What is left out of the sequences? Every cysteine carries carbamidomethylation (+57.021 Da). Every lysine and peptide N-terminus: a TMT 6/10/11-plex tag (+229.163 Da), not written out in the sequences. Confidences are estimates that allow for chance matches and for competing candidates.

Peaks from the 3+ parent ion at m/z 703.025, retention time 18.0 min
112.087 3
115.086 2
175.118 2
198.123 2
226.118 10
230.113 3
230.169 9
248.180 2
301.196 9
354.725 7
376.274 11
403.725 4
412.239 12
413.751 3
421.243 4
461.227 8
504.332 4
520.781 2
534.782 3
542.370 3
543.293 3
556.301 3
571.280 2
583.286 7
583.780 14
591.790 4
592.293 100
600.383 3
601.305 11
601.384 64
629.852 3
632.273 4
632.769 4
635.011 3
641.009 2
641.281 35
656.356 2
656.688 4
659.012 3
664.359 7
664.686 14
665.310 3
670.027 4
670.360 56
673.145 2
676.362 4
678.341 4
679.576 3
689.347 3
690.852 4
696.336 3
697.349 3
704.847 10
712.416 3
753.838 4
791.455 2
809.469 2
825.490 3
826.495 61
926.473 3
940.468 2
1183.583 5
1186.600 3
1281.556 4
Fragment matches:
| m/z | ion |
|---|---|
| 376.27 | y1 +K |
| 504.33 | y2 +Q |
| 601.38 | y3 +P |
| 301.20 | y3++ |
| 826.50 | y5 +PQ |
| 413.75 | y5++ |
| 1186.60 | y9 |
| 542.37 | b2 +RR |
| 461.23 | b5++ +PS[+79.9663]D |
| 1281.56 | b9 |
| 641.28 | b9++ |
| 753.84 | b11++ +PQ |
| 712.42 | y4-NH3 |
| 809.47 | y5-NH3 |
| 354.73 | b4-H3PO4++ |
| 412.24 | b5-H3PO4++ |
| 534.78 | b8-H3PO4++ |
| 1183.58 | b9-H3PO4 |
| 592.29 | b9-H3PO4++ |
| 632.27 | b9-H2O++ |
| 632.77 | b9-NH3++ |
| 704.85 | b11-H3PO4++ |
| 670.36 | precursor-H3PO4+++ |
| 697.35 | precursor-NH3+++ |
| 198.12 | internal-PQ-CO |
| 226.12 | internal-PQ |
| 112.09 | imm R-NH3 |
| 230.17 | whole tag |
Suggested sequence: RRPS[+79.9663]DGGMDPQPQK (prob. 0.99)
Formula: C79[13C]8H146N25[15N]2O29PS; Theoretical neutral mass: 2106.0447 Da; Intensity explained: 75%; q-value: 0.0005; Measured neutral mass: 2106.053 Da

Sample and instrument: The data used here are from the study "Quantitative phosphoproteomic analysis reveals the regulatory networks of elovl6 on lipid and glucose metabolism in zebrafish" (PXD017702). Biological source: Danio rerio. Sample details: material: liver; extract: IMAC phosphopeptide enrichment; tmt mix: wild type and elovl6 knockout livers. Protease: trypsin. The fragmentation method was HCD, and the measurements were made on Q Exactive Plus.